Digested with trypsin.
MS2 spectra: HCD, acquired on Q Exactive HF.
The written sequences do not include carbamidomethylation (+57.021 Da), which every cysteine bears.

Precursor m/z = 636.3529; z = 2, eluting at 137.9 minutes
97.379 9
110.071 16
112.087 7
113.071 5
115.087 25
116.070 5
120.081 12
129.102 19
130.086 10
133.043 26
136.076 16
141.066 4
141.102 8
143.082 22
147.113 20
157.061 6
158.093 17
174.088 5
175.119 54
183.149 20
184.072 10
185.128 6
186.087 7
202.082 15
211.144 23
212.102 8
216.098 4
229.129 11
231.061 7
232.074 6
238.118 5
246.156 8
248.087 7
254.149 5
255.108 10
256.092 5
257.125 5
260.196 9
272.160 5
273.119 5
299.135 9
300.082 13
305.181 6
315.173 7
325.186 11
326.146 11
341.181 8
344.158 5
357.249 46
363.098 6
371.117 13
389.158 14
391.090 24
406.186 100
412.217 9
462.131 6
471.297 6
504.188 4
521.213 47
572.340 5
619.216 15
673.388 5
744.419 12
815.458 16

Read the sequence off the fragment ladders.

At charge 2+, a precursor m/z of 636.3529 gives a neutral mass of 1270.691 Da.

Stepping through the y ions from the C-terminus, beginning from water plus a proton (19.018):
y1 147.113: +128.095 = K
y2 260.196: +113.083 = L/I
y3 357.249: +97.053 = P
y4 471.297: +114.048 = N
y5 572.340: +101.043 = T
y6 673.388: +101.048 = T
y7 744.419: +71.031 = A
y8 815.458: +71.039 = A
Whole peptide (MH+) minus the last y ion: 456.24 = a stretch that the mass alone does not identify

Stepping through the b ions from the N-terminus, beginning from a proton (1.007):
b2 143.082: +142.075 = maybe A + A
b3 257.125: +114.043 = N
b4 344.158: +87.033 = S

b 344.158 plus y 815.458 differs from the neutral mass plus two protons by 113.09 = L/I

Sequence with mass gaps: [142.075 Da]NSLAATTNPLK. Leu and Ile weigh the same, so both are written L.

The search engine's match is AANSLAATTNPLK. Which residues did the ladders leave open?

142.075 = AA (calculated 142.074)
Peptide mass: 1270.688 Da (calculated).

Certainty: 0.99
Peak labels: 147.113 y1, 260.196 y2, 357.249 y3, 471.297 y4, 572.340 y5, 673.388 y6, 744.419 y7, 815.458 y8, 143.082 b2, 257.125 b3, 344.158 b4, 129.102 y1-H2O, 130.086 y1-NH3, 326.146 b4-H2O, 115.087 a2, 229.129 a3, 254.149 internal-SLA-H2O, 255.108 internal-ANS-H2O, 272.160 internal-SLA, 273.119 internal-ANS, 325.186 internal-NPL